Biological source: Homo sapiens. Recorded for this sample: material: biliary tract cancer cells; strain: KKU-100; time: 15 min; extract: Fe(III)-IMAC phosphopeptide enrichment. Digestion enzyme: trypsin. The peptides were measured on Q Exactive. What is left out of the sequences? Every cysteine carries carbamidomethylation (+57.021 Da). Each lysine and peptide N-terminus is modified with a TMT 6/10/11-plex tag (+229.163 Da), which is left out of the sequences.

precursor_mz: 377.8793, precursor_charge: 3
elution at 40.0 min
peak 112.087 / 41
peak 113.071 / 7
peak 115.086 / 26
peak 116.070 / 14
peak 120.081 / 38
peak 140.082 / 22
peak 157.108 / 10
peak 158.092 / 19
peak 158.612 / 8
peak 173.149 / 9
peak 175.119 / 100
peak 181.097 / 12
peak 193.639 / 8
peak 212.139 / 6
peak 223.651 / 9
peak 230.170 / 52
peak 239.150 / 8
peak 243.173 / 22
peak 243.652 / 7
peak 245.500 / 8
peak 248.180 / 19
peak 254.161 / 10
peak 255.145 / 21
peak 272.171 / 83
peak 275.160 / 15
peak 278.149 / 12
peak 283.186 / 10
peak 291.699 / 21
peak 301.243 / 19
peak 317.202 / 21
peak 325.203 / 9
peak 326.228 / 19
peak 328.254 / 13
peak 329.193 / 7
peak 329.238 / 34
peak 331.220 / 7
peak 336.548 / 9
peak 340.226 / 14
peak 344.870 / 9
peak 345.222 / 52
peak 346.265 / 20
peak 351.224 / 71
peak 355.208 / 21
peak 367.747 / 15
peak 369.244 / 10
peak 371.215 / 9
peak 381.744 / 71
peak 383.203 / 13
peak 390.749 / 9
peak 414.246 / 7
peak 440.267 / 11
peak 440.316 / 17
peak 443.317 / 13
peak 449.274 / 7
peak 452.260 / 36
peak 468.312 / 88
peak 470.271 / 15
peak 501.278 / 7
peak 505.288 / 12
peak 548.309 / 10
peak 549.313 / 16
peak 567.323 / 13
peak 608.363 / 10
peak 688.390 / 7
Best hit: VRPPT[+79.9663]PR, probability 99%
Modified residues: phosphorylation on T5
Formula: C44[13C]4H84N14[15N]O14P
Calculated mass: 1130.6164 Da
Precursor error: -0.3 ppm
Matched intensity: 57%
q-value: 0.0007
Source protein: Kinesin-like protein KIF18B (KIF18B, Q86Y91)
Species: Homo sapiens
Residues whose order the peaks leave open: none
Fragment assignments:
peak 112.087 / 41 imm(R-NH3)
peak 113.071 / 7 ?
peak 115.086 / 26 ?
peak 116.070 / 14 ?
peak 120.081 / 38 ?
peak 140.082 / 22 ?
peak 157.108 / 10 y1-H2O
peak 158.092 / 19 y1-NH3
peak 158.612 / 8 ?
peak 173.149 / 9 ?
peak 175.119 / 100 y1
peak 181.097 / 12 ?
peak 193.639 / 8 ?
peak 212.139 / 6 ?
peak 223.651 / 9 ?
peak 230.170 / 52 tag ion
peak 239.150 / 8 ?
peak 243.173 / 22 b2²⁺
peak 243.652 / 7 ?
peak 245.500 / 8 ?
peak 248.180 / 19 ?
peak 254.161 / 10 y2-H2O
peak 255.145 / 21 y2-NH3
peak 272.171 / 83 y2
peak 275.160 / 15 y5-H3PO4²⁺
peak 278.149 / 12 ?
peak 283.186 / 10 b3-NH3²⁺
peak 291.699 / 21 b3²⁺
peak 301.243 / 19 a1
peak 317.202 / 21 ?
peak 325.203 / 9 ?
peak 326.228 / 19 ?
peak 328.254 / 13 ?
peak 329.193 / 7 ?
peak 329.238 / 34 b1
peak 331.220 / 7 b4-H2O²⁺
peak 336.548 / 9 ?
peak 340.226 / 14 b4²⁺
peak 344.870 / 9 ?
peak 345.222 / 52 precursor-H3PO4³⁺
peak 346.265 / 20 ?
peak 351.224 / 71 ?
peak 355.208 / 21 y3-H3PO4
peak 367.747 / 15 ?
peak 369.244 / 10 ?
peak 371.215 / 9 ?
peak 381.744 / 71 b5-H3PO4²⁺
peak 383.203 / 13 ?
peak 390.749 / 9 ?
peak 414.246 / 7 ?
peak 440.267 / 11 ?
peak 440.316 / 17 ?
peak 443.317 / 13 ?
peak 449.274 / 7 ?
peak 452.260 / 36 y4-H3PO4
peak 468.312 / 88 b2-NH3
peak 470.271 / 15 ?
peak 501.278 / 7 ?
peak 505.288 / 12 ?
peak 548.309 / 10 ?
peak 549.313 / 16 y5-H3PO4
peak 567.323 / 13 ?
peak 608.363 / 10 ?
peak 688.390 / 7 ?